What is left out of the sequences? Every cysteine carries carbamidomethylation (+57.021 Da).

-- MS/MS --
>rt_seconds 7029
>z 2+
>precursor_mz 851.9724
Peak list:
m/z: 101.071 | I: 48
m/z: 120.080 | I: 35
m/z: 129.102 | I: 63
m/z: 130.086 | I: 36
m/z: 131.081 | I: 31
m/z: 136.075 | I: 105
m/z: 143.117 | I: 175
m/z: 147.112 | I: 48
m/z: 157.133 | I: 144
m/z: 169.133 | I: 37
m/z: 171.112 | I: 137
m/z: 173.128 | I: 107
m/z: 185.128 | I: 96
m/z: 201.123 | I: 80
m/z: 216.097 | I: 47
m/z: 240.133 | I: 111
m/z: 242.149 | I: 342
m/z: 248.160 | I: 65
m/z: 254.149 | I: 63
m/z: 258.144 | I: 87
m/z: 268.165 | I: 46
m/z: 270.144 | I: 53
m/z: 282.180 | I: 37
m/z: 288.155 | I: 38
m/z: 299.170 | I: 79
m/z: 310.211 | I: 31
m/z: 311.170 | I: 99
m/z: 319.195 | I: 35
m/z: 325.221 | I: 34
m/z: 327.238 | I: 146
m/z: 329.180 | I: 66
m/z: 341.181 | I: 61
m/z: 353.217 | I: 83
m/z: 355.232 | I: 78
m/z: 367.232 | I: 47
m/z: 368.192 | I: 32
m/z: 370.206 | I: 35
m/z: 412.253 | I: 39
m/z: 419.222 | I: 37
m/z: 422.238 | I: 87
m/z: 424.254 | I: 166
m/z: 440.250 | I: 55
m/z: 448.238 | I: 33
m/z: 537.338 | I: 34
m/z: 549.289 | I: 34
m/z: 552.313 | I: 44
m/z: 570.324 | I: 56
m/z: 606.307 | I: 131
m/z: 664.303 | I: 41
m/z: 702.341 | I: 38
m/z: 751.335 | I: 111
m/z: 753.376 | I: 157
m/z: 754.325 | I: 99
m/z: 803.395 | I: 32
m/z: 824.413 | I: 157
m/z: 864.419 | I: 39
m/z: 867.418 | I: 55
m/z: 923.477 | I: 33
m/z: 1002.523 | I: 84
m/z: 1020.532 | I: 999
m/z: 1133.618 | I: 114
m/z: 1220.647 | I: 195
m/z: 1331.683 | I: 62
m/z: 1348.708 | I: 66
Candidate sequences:
1. ALGLQSLPVAFGTETAK | 99%
Chemical formula: C77H127N19O24
Precursor error: +0.1 ppm
Intensity explained: 69%
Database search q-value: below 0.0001
Observed mass: 1701.930 Da
Order not fixed by the main ion series: A1-L2, T15-A16
Marked peaks:
y(10)+: 1020.532
b(3)+: 242.149
y(12)+: 1220.647
int(LG-CO): 143.117
y(7)+: 753.376
y(8)+: 824.413
a(4)+: 327.238
a(2)+: 157.133
int(LG): 171.112
y(6)+: 606.307
y(11)+: 1133.618
int(LQS-H2O): 311.170
b(2)+: 185.128
y(10)-H2O+: 1002.523
y(2)-NH3+: 201.123
int(GLQ): 299.170
b(4)+: 355.232
y(13)+: 1348.708
int(LQS): 329.180
y(1)-H2O+: 129.102
y(13)-NH3+: 1331.683
b(6)+: 570.324
y(1)+: 147.112
Q immonium: 101.071
int(QS): 216.097
int(PVA): 268.165
b(6)-H2O+: 552.313
int(LGLQ): 412.253
y(1)-NH3+: 130.086
F immonium: 120.080
y(3)+: 319.195
y(5)+: 549.289
y(9)+: 923.477
y(4)+: 448.238
int(LPV): 310.211

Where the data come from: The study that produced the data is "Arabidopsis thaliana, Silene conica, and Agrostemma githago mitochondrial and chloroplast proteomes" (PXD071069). The study asks how loss of mitochondrial tRNA and ribosomal protein genes has reshaped the mitochondrial translation machinery, by comparing proteomes of purified mitochondria, purified chloroplasts and total leaf tissue across flowering plants with different mitochondrial gene content. Two biological replicates were taken per species and sample type. This subset holds the Arabidopsis thaliana purified chloroplast replicates. Recorded for this sample: organism: Arabidopsis thaliana; strain: Col-0; material: purified chloroplasts from rosette leaves; time: about 9 weeks after sowing; medium: potting mix, short day (10 h light); extract: PreOmics iST lysis, S-trap tryptic digest. Proteolysis was carried out with trypsin. These are HCD spectra acquired on Q Exactive HF.